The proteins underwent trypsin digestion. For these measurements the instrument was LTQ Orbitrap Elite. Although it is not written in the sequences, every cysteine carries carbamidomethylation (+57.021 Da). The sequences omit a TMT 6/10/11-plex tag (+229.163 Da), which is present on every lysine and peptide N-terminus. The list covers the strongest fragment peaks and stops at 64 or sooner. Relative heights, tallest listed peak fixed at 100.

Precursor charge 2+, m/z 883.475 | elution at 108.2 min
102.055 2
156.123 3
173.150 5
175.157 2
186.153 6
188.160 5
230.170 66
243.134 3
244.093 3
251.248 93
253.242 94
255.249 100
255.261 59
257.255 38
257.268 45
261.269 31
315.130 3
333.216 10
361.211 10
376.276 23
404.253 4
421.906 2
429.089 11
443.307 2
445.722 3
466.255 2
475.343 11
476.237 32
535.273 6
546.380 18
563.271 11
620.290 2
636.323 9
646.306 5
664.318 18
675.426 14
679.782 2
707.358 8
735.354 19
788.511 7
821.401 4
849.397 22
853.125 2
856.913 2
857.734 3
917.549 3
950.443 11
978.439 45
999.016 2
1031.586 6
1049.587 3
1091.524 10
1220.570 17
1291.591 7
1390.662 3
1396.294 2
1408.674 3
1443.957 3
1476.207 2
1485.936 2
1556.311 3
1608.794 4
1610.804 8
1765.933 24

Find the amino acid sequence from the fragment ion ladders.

The uncharged mass of the precursor at m/z 883.475 (2+) is 1764.935 Da.

y ladder as read from the C-terminus, with water plus a proton (19.018) as the base:
y1 376.276: +357.258 = K(+229.16)
y2 475.343: +99.067 = V
y3 546.380: +71.037 = A
y4 675.426: +129.046 = E
y5 788.511: +113.085 = L/I
y6 917.549: +129.038 = E
y7 1031.586: +114.037 = N
Gap between the last y ion and the whole peptide (MH+): 734.36 = a gap that this step does not resolve

b ladder (N-terminus first), start = proton (1.007):
b1 361.211: +360.204 = M with the terminal +229.16
b2 476.237: +115.026 = D
b3 563.271: +87.034 = S
b4 664.318: +101.047 = T
b5 735.354: +71.036 = A
b6 849.397: +114.043 = N
b7 978.439: +129.042 = E
b8 1091.524: +113.085 = L/I
b9 1220.570: +129.046 = E
b10 1291.591: +71.021 = A
b11 1390.662: +99.071 = V
Going from the last b ion to the whole peptide (MH+ minus water): 357.27 = K(+229.16)

Result: MDSTANEIEAVK, 1764.933 Da (calculated). Telling L from I takes more than these masses.

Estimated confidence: 99%
What each peak is: 230.170 cleaved tag; 978.439 b7; 476.237 b2; 1765.933 prec; 376.276 y1; 849.397 b6; 735.354 b5; 664.318 b4; 546.380 y3; 1220.570 b9; 675.426 y4; 475.343 y2; 950.443 a7; 563.271 b3; 1091.524 b8; 333.216 a1; 361.211 b1; 636.323 a4; 707.358 a5; 1291.591 b10; 788.511 y5; 535.273 a3; 1031.586 y7; 646.306 b4-18; 821.401 a6; 315.130 internal-ANE; 917.549 y6; 1390.662 b11; 102.055 immonium E